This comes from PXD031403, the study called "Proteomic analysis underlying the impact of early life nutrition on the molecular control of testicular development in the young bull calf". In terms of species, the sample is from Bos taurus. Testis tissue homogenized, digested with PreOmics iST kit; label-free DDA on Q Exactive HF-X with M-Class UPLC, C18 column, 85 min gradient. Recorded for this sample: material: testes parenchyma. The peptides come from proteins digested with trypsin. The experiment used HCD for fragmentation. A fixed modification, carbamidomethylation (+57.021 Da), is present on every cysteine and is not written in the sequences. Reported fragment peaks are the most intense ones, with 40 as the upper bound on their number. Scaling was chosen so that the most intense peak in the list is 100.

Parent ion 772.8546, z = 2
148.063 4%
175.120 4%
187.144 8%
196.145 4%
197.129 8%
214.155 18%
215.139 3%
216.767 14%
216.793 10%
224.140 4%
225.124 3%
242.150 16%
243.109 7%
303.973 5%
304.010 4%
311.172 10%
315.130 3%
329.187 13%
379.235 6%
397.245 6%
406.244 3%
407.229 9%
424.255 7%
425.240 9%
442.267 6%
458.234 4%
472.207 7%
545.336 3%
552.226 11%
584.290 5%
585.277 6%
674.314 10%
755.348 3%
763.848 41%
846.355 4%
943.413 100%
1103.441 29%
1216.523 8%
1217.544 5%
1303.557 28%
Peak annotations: 175.12 -> y1 +R, 458.23 -> y4 +EGP, 674.31 -> y6 +SE, 846.36 -> y8 +GD, 943.41 -> y9 +P, 472.21 -> y9++, 1103.44 -> y10 +C, 552.23 -> y10++, 1303.56 -> y12 +SL, 242.15 -> b2 +QL, 329.19 -> b3 +S, 442.27 -> b4 +L, 1216.52 -> b11, 224.14 -> b2-H2O, 225.12 -> b2-NH3, 311.17 -> b3-H2O, 424.26 -> b4-H2O, 425.24 -> b4-NH3, 584.29 -> b5-H2O, 585.28 -> b5-NH3, 214.16 -> a2, 763.85 -> prec-H2O++
Rank 1: QLSLCPGDSEEGPR
P(correct): 0.99
Not ruled out: none close
Modified residues: only the fixed ones
Elemental formula: C62H101N19O25S
Intensity explained: 76%
Bonds covered: 9 of 13
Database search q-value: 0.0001